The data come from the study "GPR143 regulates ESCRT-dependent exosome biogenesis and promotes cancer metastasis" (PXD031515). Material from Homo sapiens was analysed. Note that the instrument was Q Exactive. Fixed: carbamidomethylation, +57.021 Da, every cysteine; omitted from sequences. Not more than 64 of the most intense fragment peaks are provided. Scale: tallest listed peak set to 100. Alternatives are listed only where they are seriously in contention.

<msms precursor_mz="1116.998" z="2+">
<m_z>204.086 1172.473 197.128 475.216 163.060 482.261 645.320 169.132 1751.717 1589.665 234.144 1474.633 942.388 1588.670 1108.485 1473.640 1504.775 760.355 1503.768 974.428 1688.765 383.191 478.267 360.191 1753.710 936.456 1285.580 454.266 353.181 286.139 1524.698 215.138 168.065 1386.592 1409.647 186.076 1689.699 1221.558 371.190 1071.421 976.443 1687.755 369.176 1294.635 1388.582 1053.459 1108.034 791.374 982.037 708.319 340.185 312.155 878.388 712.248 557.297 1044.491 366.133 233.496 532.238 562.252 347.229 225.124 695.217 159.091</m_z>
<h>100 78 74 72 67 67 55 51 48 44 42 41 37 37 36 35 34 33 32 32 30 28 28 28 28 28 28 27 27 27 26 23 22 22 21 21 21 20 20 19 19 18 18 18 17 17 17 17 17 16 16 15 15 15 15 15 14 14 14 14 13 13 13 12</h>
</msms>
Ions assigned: 234.144 -> y2+, 347.229 -> y3+, 478.267 -> y4+, 708.319 -> y6+, 942.388 -> y8+, 1071.421 -> y9+, 1172.473 -> y10+, 1285.580 -> y11+, 1386.592 -> y12+, 1473.640 -> y13+, 1588.670 -> y14+, 1751.717 -> y15+, 974.428 -> y17++, 286.139 -> b3+, 383.191 -> b4+, 482.261 -> b5+, 645.320 -> b6+, 760.355 -> b7+, 878.388 -> y8-CH4SO+, 1221.558 -> y11-CH4SO+, 1409.647 -> y13-CH4SO+, 454.266 -> a5+, 1108.485 -> precursor-NH3++, 312.155 -> internal DPV, 360.191 -> internal PVY, 366.133 -> internal YDS, 369.176 -> internal GDPV, 475.216 -> internal DPVY, 562.252 -> internal PVYDS, 1474.633 -> y13+ M+1, 1589.665 -> y14+ M+1
Candidate: LGDPVYDSTITESM[Oxidation]DDMLSK
Confidence: 0.99
Other possibilities: none found
Theoretical neutral mass: 2231.9814 Da
Intensity explained: 54%
Neutral mass: 2231.981 Da
Order taken from the database: L1-D3, S13-M14, S19-K20